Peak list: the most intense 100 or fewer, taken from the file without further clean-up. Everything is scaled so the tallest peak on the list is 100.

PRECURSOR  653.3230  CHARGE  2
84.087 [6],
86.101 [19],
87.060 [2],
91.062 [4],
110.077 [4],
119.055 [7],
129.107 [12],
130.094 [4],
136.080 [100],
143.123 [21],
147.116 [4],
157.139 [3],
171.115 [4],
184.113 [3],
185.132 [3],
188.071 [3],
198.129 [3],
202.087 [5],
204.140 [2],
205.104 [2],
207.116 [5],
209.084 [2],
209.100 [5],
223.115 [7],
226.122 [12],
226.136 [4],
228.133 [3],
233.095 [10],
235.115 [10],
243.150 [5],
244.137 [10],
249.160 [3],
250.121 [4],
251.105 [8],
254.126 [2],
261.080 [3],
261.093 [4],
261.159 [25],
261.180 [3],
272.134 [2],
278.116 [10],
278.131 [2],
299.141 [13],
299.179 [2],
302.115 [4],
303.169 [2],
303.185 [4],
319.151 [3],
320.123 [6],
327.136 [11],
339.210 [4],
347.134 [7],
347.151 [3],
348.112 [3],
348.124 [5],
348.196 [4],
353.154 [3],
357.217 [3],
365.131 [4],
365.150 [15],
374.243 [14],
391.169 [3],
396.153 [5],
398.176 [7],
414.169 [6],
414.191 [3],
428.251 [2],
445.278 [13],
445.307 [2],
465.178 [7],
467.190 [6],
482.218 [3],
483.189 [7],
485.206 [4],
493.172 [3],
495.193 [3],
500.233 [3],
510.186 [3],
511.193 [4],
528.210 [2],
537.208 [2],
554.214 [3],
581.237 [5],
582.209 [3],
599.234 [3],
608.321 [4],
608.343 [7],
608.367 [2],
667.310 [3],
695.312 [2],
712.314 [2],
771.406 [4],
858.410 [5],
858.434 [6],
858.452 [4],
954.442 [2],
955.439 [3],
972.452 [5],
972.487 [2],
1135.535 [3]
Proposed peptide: GLYNSYYALNK
Match probability: 99%
Modified residues: none | Elemental formula: C61H88N14O18 | Calculated mass: 1304.6401 Da | Mass error: -6.6 ppm | Bond coverage: 9 of 10 | Neutral mass: 1304.631 Da | Stretches of unproven order: G1-L2
Peak identities: 261.159 y2 | 143.123 a2 | 365.150 internal-YNS | 374.243 y3 | 445.278 y4 | 244.137 y2-NH3 | 398.176 internal-YYA | 608.343 y5 | 347.134 internal-YNS-H2O | 414.169 internal-SYY | 858.434 y7 | 243.150 y2-H2O | 396.153 internal-SYY-H2O | 147.116 y1 | 485.206 internal-SYYA | 348.196 internal-YAL | 771.406 y6 | 171.115 b2 | 357.217 y3-NH3 | 955.439 y8-NH3 | 1135.535 y9 | 299.179 internal-ALN | 972.487 y8 | 428.251 y4-NH3 | 954.442 y8-H2O | 528.210 internal-YNSY

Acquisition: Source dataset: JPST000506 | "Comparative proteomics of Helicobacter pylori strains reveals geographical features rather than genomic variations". The sample: organism: Helicobacter pylori. Digestion was done with trypsin.